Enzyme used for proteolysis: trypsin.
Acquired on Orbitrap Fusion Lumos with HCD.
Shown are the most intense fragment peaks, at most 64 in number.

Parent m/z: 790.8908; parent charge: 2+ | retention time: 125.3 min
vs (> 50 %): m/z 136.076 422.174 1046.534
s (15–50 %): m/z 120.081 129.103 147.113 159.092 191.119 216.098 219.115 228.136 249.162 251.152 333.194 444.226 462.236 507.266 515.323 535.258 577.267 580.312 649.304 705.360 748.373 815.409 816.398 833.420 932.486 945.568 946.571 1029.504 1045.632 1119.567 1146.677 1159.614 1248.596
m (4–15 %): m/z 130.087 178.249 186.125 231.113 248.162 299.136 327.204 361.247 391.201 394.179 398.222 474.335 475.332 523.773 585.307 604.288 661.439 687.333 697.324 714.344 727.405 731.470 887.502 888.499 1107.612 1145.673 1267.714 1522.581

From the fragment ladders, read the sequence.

For the precursor at m/z 790.8908 in charge state 2+, the neutral mass is 1579.767 Da.

y series, C-terminal residue first, counted from water plus a proton (19.018):
y1 147.113: +128.095 = K
y2 333.194: +186.081 = W
y3 462.236: +129.042 = E
y4 577.267: +115.031 = D
y5 705.360: +128.093 = K
y6 833.420: +128.060 = Q
y7 932.486: +99.066 = V
y8 1046.534: +114.048 = N
y9 1159.614: +113.080 = L/I
Beyond the last y ion, up to the whole peptide (MH+): 421.16 = a gap, not read here

b series, N-terminal end first, starting from the mass of a proton (1.007):
b ion 422.174: +421.167 = a gap, not read here
b ion 535.258: +113.084 = L/I
b ion 649.304: +114.046 = N
b ion 748.373: +99.069 = V
b ion 1119.567: +371.194 = a gap, not read here
b ion 1248.596: +129.029 = E
Interval from the last b ion to the full peptide (MH+ less H2O): 314.17 = tentatively K + W, order unknown

Reading, N- to C-terminus: <gap 421.167>LNVQKDEWK (unresolved stretches are given as masses). L is written for L/I.

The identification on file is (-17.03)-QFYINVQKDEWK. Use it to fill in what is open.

(-17.03)-QFY accounts for the 421.167 gap (calc. 421.164).
Its calculated mass is 1579.767 Da, and the precursor gives 1579.767.

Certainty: 99%
Interpreted peaks:
120.081,imm(F)
129.103,y1-H2O
130.087,y1-NH3
136.076,imm(Y)
147.113,y1
159.092,imm(W)
228.136,int. IN
231.113,a2
327.204,int. INV
333.194,y2
391.201,int. YIN
394.179,a3
422.174,b3
444.226,y3-H2O
462.236,y3
507.266,a4
523.773,y8^2+
535.258,b4
577.267,y4
580.312,y9^2+
649.304,b5
705.360,y5
748.373,b6
815.409,y6-H2O
816.398,y6-NH3
833.420,y6
932.486,y7
1029.504,y8-NH3
1046.534,y8
1119.567,b9
1159.614,y9
1248.596,b10